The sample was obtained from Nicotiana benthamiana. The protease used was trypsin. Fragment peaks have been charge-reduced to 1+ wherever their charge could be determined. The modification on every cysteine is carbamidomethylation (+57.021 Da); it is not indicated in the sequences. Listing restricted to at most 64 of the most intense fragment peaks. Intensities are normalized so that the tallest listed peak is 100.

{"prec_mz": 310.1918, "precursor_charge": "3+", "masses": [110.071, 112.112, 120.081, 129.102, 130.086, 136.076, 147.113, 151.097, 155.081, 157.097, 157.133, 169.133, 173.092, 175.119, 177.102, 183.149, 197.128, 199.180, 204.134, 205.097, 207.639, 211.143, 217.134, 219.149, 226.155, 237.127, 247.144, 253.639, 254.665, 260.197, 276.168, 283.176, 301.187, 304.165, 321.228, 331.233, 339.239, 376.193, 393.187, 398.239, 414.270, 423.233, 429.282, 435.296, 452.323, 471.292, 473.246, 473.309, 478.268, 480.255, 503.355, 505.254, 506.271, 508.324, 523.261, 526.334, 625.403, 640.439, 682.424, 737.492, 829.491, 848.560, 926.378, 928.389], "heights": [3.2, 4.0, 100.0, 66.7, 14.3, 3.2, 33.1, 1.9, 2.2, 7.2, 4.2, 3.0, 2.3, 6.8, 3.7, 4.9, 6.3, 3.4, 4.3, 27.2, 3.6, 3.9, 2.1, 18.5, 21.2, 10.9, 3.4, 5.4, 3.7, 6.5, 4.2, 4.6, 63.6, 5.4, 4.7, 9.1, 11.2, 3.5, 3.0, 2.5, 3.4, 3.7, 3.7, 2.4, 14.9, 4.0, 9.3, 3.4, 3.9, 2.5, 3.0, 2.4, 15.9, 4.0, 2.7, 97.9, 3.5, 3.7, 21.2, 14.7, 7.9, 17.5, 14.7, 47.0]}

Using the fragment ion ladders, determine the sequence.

The precursor at m/z 310.1918, charge 3+, has a neutral mass of 927.554 Da.

From the C-terminus, the y series, with water plus one proton (19.018) as its origin:
y1 147.113: +128.095 = K
y2 204.134: +57.021 = G
y3 301.187: +97.053 = P
y4 429.282: +128.095 = K
y5 526.334: +97.052 = P
y6 625.403: +99.069 = V
y7 682.424: +57.021 = G
y8 829.491: +147.067 = F
The gap from the last y ion to the whole peptide (MH+) is 99.07, which corresponds to V

From a start of one proton (1.007), the b ions read from the N-terminal end:
b2 247.144: +246.137 = possibly F + V
b3 304.165: +57.021 = G

Answer: the peptide is VFGVPKPGK, with calculated mass 927.554 Da.

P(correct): 99%
Peak assignments: 120.081 is immonium F | 129.102 is y1-H2O | 130.086 is y1-NH3 | 147.113 is y1 | 151.097 is y3 2+ | 155.081 is PG internal | 157.097 is GV internal | 169.133 is VP-CO internal | 177.102 is FG-CO internal | 197.128 is VP internal | 204.134 is y2 | 205.097 is FG internal | 219.149 is a2 | 226.155 is PK internal | 247.144 is b2 | 276.168 is a3 | 283.176 is y3-H2O | 301.187 is y3 | 304.165 is b3 | 429.282 is y4 | 526.334 is y5 | 625.403 is y6 | 682.424 is y7 | 829.491 is y8